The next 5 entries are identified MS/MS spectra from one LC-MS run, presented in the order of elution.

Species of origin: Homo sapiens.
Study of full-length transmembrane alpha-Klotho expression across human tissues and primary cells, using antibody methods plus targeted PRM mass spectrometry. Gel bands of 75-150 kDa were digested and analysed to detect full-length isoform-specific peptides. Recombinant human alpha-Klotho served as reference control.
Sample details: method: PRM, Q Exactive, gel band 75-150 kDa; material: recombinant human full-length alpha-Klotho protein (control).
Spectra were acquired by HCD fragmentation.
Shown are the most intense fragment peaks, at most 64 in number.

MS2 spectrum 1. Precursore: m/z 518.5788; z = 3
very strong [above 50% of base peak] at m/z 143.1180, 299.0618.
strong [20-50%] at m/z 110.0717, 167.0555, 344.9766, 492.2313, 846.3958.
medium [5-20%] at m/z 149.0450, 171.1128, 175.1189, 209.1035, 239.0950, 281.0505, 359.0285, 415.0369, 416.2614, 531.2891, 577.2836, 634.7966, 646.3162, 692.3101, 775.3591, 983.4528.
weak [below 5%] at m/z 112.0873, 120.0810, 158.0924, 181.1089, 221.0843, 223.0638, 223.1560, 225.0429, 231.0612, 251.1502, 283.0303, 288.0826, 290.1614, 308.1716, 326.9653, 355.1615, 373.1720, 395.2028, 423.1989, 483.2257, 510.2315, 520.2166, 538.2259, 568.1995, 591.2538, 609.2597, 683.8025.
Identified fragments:
175.1189 → y1 +R
416.2614 → y3 +QL
531.2891 → y4 +D
646.3162 → y5 +D
775.3591 → y6 +E
846.3958 → y7 +A
983.4528 → y8 +H
492.2313 → y8++
577.2836 → y10++ +GL
634.7966 → y11++ +D
692.3101 → y12++ +D
171.1128 → b2 +GI
158.0924 → y1-NH3
483.2257 → y8-H2O++
683.8025 → y12-NH3++
143.1180 → a2
181.1089 → HA-CO internal
209.1035 → HA internal
223.1560 → LH-CO internal
231.0612 → DD internal
251.1502 → LH internal
288.0826 → DDG internal
308.1716 → GLH internal
423.1989 → DGLH internal
110.0717 → imm. H
112.0873 → imm. R-NH3
Proposed sequence: GIDDGLHAEDDQLR
ID confidence: high

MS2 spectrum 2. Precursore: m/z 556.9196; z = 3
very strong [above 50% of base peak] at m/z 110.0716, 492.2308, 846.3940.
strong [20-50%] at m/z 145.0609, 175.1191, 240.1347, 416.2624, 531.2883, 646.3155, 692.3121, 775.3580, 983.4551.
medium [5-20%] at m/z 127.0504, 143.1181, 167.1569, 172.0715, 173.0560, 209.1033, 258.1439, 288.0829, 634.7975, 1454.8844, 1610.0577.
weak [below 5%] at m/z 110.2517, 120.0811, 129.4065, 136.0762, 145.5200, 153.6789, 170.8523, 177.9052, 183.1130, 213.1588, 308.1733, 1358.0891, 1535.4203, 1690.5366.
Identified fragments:
175.1191 → y1 +R
416.2624 → y3 +QL
531.2883 → y4 +D
646.3155 → y5 +D
775.3580 → y6 +E
846.3940 → y7 +A
983.4551 → y8 +H
492.2308 → y8++
634.7975 → y11++ +DGL
692.3121 → y12++ +D
173.0560 → b2 +N(+0.98)G
145.0609 → a2
258.1439 → a3
209.1033 → HA internal
288.0829 → DDG internal
308.1733 → GLH internal
110.0716 → imm. H
Proposed sequence: N(+0.98)GIDDGLHAEDDQLR
ID confidence: high

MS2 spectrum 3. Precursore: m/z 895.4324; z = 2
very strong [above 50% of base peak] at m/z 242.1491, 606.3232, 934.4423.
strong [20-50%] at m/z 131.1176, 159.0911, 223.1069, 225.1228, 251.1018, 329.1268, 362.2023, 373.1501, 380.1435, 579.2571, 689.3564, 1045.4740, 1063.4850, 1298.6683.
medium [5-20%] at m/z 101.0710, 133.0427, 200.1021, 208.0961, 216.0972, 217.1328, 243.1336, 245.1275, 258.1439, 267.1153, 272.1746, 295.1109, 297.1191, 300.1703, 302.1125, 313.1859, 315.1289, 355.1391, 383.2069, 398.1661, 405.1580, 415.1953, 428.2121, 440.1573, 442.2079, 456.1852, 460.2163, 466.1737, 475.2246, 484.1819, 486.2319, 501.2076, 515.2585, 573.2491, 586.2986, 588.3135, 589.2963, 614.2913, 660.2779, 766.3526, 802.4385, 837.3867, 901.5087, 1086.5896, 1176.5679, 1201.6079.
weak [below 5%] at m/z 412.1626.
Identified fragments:
362.2023 → y3 +SQK
606.3232 → y5 +PF
766.3526 → y6 +C(+57.02)
837.3867 → y7 +A
934.4423 → y8 +P
1063.4850 → y9 +E
1176.5679 → y10 +I
242.1491 → b2 +LQ
313.1859 → b3 +A
428.2121 → b4 +D
614.2913 → b5 +W
258.1439 → y2-NH3
588.3135 → y5-H2O
589.2963 → y5-NH3
1045.4740 → y9-H2O
225.1228 → b2-NH3
586.2986 → a5
200.1021 → QA internal
216.0972 → SQ internal
217.1328 → PF-CO internal
243.1336 → IE internal
245.1275 → PF internal
272.1746 → WI-CO internal
300.1703 → WI internal
302.1125 → DW internal
315.1289 → QAD internal
329.1268 → PAC(+57.02) internal
373.1501 → ADW internal
405.1580 → C(+57.02)PF internal
415.1953 → DWI internal
460.2163 → PFSQ internal
486.2319 → ADWI internal
501.2076 → QADW internal
573.2491 → PAC(+57.02)PF internal
660.2779 → PAC(+57.02)PFS internal
101.0710 → imm. Q
133.0427 → imm. C(cam)
159.0911 → imm. W
Proposed sequence: LQADWIEPAC(+57.02)PFSQK
ID confidence: high

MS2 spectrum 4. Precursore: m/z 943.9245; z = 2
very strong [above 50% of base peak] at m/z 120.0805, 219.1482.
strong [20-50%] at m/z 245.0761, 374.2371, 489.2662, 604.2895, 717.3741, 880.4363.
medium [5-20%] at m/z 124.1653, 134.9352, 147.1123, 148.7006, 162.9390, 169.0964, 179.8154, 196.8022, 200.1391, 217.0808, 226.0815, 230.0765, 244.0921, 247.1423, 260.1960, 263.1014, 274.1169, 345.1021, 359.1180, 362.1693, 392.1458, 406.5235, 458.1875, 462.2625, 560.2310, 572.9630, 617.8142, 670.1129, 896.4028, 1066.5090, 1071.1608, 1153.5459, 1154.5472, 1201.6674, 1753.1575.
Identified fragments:
147.1123 → y1 +K
260.1960 → y2 +I
374.2371 → y3 +N
489.2662 → y4 +D
604.2895 → y5 +D
717.3741 → y6 +L
880.4363 → y7 +Y
1066.5090 → y8 +W
1153.5459 → y9 +S
247.1423 → b2 +VF
362.1693 → b3 +N(+0.98)
219.1482 → a2
217.0808 → ES internal
226.0815 → EN-H2O internal
230.0765 → DN internal
244.0921 → EN internal
245.0761 → N(+0.98)E internal
263.1014 → FN(+0.98) internal
274.1169 → SW internal
345.1021 → DDN internal
359.1180 → N(+0.98)EN internal
392.1458 → FN(+0.98)E internal
458.1875 → LDDN internal
120.0805 → imm. F
1154.5472 → y9 M+1
Proposed sequence: VFN(+0.98)ENESWYLDDNIK
ID confidence: high

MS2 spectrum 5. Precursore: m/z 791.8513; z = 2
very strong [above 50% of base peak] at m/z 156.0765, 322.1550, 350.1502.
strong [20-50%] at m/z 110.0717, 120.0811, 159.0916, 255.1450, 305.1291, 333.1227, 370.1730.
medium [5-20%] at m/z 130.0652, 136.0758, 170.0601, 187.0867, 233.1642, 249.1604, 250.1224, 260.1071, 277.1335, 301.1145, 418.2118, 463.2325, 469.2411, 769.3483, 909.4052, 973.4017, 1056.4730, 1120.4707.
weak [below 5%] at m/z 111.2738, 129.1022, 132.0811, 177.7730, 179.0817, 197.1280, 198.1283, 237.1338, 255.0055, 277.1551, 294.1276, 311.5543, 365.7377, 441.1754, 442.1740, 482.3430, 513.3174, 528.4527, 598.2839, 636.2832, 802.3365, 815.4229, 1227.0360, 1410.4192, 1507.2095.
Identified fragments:
156.0765 → y1 +H
255.1450 → y2 +V
370.1730 → y3 +D
469.2411 → y4 +V
598.2839 → y5 +E
769.3483 → y7 +GN
973.4017 → y9 +GM(+15.99)
1120.4707 → y10 +F
350.1502 → b2 +WY
463.2325 → b3 +L
237.1338 → y2-H2O
909.4052 → y9-CH4SO
1056.4730 → y10-CH4SO
322.1550 → a2
249.1604 → YL-CO internal
277.1551 → YL internal
301.1145 → GNE internal
110.0717 → imm. H
120.0811 → imm. F
136.0758 → imm. Y
159.0916 → imm. W
Proposed sequence: WYLFGM(+15.99)GNEVDVH
ID confidence: high